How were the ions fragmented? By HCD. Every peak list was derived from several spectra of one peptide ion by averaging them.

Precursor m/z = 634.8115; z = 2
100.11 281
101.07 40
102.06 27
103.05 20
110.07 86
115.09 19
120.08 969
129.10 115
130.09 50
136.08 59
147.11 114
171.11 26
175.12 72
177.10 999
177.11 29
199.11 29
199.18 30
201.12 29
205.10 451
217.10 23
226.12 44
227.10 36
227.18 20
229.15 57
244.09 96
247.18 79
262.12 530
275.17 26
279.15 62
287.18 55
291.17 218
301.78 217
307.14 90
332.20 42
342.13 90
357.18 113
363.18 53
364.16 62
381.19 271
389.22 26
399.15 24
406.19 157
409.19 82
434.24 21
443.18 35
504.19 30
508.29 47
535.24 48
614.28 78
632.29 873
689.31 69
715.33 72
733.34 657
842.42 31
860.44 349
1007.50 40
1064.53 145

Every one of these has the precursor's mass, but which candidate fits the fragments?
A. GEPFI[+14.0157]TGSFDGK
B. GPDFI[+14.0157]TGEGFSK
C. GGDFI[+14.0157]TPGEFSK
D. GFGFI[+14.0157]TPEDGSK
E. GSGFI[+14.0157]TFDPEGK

D - GFGFI[+14.0157]TPEDGSK.

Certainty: confident, 99%
Fragment annotation:
177.10 → a2
120.08 → F immonium
632.29 → y6
733.34 → y7
262.12 → b3
205.10 → b2
860.44 → y8
381.19 → a4
291.17 → y3
406.19 → y4
1064.53 → y10
129.10 → y1-18
147.11 → y1
342.13 → PED internal
409.19 → b4
247.18 → FI[+14.0157]-28 internal
614.28 → y6-18
715.33 → y7-18
229.15 → I[+14.0157]T internal
130.09 → y1-17
535.24 → y5
332.20 → GFI[+14.0157] internal
1007.50 → y9
227.10 → PE internal
443.18 → TPED internal
842.42 → y8-18
199.11 → TP internal
102.06 → E immonium
171.11 → TP-28 internal
275.17 → FI[+14.0157] internal
399.15 → PEDG internal